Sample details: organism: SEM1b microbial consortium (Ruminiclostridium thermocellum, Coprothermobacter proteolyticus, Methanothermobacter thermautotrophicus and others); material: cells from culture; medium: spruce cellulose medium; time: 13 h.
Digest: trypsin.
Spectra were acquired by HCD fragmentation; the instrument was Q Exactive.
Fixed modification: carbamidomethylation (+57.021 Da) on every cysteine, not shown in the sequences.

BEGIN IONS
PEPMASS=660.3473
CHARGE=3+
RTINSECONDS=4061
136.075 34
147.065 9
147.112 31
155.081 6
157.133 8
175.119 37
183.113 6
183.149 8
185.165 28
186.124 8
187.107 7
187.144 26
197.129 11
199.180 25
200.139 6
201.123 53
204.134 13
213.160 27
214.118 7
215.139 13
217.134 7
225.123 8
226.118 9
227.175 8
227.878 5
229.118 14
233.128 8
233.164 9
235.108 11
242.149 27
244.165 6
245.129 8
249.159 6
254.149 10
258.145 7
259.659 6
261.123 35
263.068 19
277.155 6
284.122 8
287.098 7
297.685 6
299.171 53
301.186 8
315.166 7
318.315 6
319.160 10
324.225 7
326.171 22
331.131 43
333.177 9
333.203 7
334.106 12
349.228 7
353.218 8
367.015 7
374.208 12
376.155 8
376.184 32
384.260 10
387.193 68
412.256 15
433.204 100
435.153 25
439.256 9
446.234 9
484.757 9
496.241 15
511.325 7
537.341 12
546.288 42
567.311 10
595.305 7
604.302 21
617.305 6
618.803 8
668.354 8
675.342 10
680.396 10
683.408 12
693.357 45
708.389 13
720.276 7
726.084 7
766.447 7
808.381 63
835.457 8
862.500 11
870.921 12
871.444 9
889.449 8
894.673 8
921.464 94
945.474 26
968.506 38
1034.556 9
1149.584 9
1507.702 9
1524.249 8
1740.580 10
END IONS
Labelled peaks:
| m/z | ion |
|---|---|
| 147.11 | y1+ |
| 319.16 | y3+ |
| 376.18 | y4+ |
| 433.20 | y5+ |
| 546.29 | y6+ |
| 693.36 | y7+ |
| 808.38 | y8+ |
| 921.46 | y9+ |
| 1034.56 | y10+ |
| 1149.58 | y11+ |
| 242.15 | b2+ |
| 299.17 | b3+ |
| 412.26 | b4+ |
| 511.33 | b5+ |
| 683.41 | b7+ |
| 945.47 | b9+ |
| 675.34 | y7-H2O+ |
| 225.12 | b2-NH3+ |
| 766.45 | b8-CH4SO+ |
| 384.26 | a4+ |
| 287.10 | internal-GGGD |
| 334.11 | internal-AM[Oxidation]D |
| 376.16 | internal-M[Oxidation]DI |
| 435.15 | internal-TAM[Oxidation]D |
Candidates:
1) LQGIVTAM[Oxidation]DILDFLGGGDK, probability 85%
Elemental formula: C87H143N21O29S
Explained intensity: 40%
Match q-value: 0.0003
Protein match: CBS domain-containing protein (DNK57_05075, A0A842YLD5)
Protein's organism: Methanothermobacter thermautotrophicus
Neutral mass: 1978.020 Da